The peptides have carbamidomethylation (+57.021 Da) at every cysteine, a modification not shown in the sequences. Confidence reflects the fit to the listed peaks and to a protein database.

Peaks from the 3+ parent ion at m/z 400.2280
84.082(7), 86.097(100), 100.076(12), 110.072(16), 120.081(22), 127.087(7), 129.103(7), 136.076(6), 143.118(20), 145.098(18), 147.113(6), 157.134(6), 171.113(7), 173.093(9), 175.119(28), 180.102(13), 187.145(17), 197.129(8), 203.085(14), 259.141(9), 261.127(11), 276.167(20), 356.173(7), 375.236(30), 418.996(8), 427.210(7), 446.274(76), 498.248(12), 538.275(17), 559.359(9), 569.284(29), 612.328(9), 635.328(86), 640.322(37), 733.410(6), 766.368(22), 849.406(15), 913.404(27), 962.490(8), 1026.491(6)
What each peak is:
* 175.119 = y1
* 276.167 = y2
* 375.236 = y3
* 446.274 = y4
* 559.359 = y5
* 356.173 = b3
* 427.210 = b4
* 498.248 = b5
* 569.284 = b6
* 640.322 = b7
* 259.141 = y2-NH3
* 612.328 = a7
* 143.118 = AV-CO internal
* 171.113 = AV internal
* 86.097 = L/I immonium
* 110.072 = H immonium
* 120.081 = F immonium
Peptide call: FAHAAAAIAVTR [0.99]
Molecular formula: C54H87N17O14; Calculated monoisotopic mass: 1197.6618 Da; Precursor error: +0.3 ppm; Intensity explained: 57%; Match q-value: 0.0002; Observed mass: 1197.662 Da; Order not fixed by the main ion series: F1-H3

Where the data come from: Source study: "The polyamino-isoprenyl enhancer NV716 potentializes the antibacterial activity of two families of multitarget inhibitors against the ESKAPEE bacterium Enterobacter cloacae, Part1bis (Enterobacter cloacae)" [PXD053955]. The biological material was derived from Enterobacter cloacae. Sample conditions: strain: ATCC 23355; material: cell lysate; extract: streptavidin enrichment of click-labelled proteins. The proteins were cleaved with trypsin. The data come from Q Exactive Plus. Fragment peaks have been charge-reduced to 1+ wherever their charge could be determined.